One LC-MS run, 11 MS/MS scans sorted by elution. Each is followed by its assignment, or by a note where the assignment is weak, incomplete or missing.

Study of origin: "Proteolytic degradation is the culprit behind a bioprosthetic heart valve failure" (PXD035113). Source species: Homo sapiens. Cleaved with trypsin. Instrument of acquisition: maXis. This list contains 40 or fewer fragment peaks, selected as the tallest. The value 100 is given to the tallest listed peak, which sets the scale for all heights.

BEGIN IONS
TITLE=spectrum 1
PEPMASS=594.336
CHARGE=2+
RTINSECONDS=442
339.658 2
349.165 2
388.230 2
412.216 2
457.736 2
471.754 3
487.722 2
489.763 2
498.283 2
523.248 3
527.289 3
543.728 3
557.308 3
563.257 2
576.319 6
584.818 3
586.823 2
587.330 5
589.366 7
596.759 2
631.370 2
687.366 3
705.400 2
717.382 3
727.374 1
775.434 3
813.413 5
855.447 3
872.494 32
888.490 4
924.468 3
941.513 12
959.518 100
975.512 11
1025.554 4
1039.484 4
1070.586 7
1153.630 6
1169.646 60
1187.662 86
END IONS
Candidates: unassigned
Precursor neutral mass: 1186.657 Da

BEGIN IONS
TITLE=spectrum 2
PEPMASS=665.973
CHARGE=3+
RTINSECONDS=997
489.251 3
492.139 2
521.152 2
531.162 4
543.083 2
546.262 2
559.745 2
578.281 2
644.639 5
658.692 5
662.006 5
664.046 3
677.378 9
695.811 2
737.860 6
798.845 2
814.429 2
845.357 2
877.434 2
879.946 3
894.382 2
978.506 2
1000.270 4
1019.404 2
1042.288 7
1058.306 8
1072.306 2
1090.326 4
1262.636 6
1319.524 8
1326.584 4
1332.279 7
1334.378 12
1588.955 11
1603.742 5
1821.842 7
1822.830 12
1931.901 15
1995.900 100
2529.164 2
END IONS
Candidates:
- SSAM[Oxidation]EPDREYHFGQAVR: strong, 85%
Mods: oxidation on M4; Precursor neutral mass: 1994.897 Da; Order not fixed by the main ion series: A3-M4, P6-D7, R8-E9, F12-R17
Peak assignments: 677.378 y6, 814.429 y7, 489.251 y8²⁺, 1262.636 y10, 737.860 y12²⁺, 1603.742 y13, 1821.842 y15, 1019.404 b9, 1319.524 b11, 644.639 prec-CH4SO³⁺, 1995.900 prec, 1822.830 y15+i

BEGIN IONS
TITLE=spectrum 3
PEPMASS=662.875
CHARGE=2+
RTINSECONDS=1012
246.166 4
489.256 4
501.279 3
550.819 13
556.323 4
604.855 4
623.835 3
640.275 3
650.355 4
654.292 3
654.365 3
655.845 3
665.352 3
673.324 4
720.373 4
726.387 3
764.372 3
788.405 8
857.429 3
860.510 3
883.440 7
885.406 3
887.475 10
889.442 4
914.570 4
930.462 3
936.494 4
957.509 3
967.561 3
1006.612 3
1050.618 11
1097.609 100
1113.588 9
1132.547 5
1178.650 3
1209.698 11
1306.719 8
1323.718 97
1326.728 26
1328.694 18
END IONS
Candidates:
- NLPIVERPVC[Carbamidomethyl]K: weak, 45%
Precursor neutral mass: 1323.735 Da
Peak assignments: 788.405 y6, 887.475 y7, 1097.609 y9, 1178.650 b10, 654.365 prec-NH3²⁺

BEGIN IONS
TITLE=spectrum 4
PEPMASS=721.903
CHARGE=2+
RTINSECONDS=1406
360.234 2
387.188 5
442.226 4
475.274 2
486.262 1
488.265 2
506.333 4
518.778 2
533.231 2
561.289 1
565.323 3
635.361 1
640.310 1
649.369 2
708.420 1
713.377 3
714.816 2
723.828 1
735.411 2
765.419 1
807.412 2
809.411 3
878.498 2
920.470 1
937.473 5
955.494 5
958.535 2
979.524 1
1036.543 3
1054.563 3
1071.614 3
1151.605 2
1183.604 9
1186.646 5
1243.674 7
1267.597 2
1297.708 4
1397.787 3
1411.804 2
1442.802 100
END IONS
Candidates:
- [Carbamidomethyl]-AKDLHLSDVFLK: weak, 45%
- AK[Carbamidomethyl]DLHLSDVFLK: very weak, 20%
- AKD[Carbamidomethyl]LHLSDVFLK: very weak, 5%
The peaks do not settle the modification site.
Precursor neutral mass: 1441.791 Da
Peak assignments, assuming the first: 506.333 y4, 958.535 y8, 1071.614 y9, 1186.646 y10, 735.411 b6, 937.473 b8, 1036.543 b9, 518.778 b9²⁺, 1183.604 b10, 1297.708 y11-NH3, 1442.802 prec

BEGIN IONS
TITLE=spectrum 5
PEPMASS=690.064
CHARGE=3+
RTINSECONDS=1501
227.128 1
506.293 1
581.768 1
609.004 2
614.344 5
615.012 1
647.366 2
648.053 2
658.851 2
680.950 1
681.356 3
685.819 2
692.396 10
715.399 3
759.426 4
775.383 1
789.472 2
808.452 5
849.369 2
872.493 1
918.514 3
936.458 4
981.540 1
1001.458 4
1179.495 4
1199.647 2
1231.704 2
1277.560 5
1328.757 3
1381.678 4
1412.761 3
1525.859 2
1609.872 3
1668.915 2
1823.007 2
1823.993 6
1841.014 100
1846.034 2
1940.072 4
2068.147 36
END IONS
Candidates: no peptide assigned
Precursor neutral mass: 2067.170 Da

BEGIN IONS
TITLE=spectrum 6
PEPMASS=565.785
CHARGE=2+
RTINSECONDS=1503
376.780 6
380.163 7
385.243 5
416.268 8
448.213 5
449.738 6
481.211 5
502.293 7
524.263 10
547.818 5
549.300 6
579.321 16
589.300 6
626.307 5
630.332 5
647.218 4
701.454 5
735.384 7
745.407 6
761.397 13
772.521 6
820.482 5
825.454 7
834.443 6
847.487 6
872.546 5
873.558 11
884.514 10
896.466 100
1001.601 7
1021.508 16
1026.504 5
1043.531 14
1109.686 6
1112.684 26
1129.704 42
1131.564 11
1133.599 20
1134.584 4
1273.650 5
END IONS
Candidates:
- SFYT[Dehydrated]AYLQR: strong, 85%
Mods: dehydration on T4; Precursor neutral mass: 1129.555 Da; Order not fixed by the main ion series: Y3-T4, L7-R9
Peak assignments: 416.268 y3, 579.321 y4, 896.466 y7, 1043.531 y8, 481.211 b4, 1026.504 y8-NH3, 380.163 b3-H2O

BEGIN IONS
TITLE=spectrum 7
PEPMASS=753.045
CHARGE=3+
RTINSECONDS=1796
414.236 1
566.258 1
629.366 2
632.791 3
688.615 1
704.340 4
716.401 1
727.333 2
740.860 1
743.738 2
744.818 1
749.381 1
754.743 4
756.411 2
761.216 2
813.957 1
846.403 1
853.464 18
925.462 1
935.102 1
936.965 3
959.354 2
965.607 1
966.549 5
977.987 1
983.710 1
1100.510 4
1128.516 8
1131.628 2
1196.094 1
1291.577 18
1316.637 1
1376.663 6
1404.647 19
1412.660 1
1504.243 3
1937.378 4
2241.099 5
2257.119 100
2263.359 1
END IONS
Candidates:
- TREPQDTYHYLPFSLPHR: strong, 90%
Mods: none; Precursor neutral mass: 2256.113 Da; Order not fixed by the main ion series: T1-D6, T7-Y10, F13-R18
Peak assignments: 756.411 y6, 853.464 y7, 966.549 y8, 727.333 b6, 1404.647 b11, 2257.119 prec

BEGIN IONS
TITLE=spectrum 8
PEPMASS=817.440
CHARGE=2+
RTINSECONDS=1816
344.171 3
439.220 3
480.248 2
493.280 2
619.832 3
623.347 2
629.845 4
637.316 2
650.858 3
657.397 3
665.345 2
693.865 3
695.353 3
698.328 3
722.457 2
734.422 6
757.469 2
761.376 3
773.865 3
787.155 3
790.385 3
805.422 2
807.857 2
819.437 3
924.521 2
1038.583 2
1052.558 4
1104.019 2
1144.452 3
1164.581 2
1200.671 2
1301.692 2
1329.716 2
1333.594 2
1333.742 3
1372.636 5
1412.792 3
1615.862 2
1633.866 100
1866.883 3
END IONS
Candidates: unassigned
Precursor neutral mass: 1632.865 Da

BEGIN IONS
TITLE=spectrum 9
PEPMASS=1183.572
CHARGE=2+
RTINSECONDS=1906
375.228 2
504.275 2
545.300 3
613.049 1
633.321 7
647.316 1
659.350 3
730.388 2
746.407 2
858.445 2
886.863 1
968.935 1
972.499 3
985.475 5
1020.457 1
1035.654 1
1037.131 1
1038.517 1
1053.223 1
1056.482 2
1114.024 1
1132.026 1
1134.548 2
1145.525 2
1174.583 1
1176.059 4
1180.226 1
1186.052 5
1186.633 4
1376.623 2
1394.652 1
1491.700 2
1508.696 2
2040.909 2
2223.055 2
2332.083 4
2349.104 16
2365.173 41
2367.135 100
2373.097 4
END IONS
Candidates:
- AALAAFNAQNN[Deamidated]GSNFQLEEISR: weak, 50%
- AALAAFNAQNNGSNFQ[Deamidated]LEEISR: very weak, 30%
- AALAAFNAQNNGSN[Deamidated]FQLEEISR: very weak, 10%
The peaks do not settle the modification site.
Precursor neutral mass: 2365.129 Da
Peak assignments, assuming the first: 375.228 y3, 504.275 y4, 633.321 y5, 746.407 y6, 1394.652 y12, 1508.696 y13, 1020.457 y18²⁺, 545.300 b6, 659.350 b7, 730.388 b8, 858.445 b9, 972.499 b10, 1376.623 y12-H2O, 1174.583 prec-H2O²⁺

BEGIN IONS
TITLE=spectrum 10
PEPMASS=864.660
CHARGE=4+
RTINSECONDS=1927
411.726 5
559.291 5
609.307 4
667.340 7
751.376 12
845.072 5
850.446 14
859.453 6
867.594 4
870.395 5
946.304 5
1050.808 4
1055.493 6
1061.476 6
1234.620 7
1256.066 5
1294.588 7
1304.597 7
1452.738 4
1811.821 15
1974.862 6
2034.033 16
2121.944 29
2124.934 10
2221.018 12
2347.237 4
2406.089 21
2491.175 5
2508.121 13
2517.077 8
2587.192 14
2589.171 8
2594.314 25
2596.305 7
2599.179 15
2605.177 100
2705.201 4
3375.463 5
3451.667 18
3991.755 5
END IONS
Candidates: unidentified
Precursor neutral mass: 3454.611 Da

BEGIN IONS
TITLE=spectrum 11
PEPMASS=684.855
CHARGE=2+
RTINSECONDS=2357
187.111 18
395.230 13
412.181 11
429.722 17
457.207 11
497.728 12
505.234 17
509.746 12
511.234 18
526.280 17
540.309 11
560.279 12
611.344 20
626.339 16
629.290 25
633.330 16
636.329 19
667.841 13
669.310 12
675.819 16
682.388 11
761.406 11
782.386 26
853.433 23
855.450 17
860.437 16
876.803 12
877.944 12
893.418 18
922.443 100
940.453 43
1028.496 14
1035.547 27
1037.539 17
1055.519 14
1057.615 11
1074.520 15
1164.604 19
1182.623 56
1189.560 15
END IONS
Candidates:
- VSFLS[Dehydrated]ALEEYTK: strong, 85%
Mods: dehydration on S5; Precursor neutral mass: 1367.695 Da; Order not fixed by the main ion series: V1-S2, E8-K12
Peak assignments: 669.310 y5, 782.386 y6, 853.433 y7, 922.443 y8, 1035.547 y9, 1182.623 y10, 187.111 b2, 1164.604 y10-H2O, 682.388 b7-H2O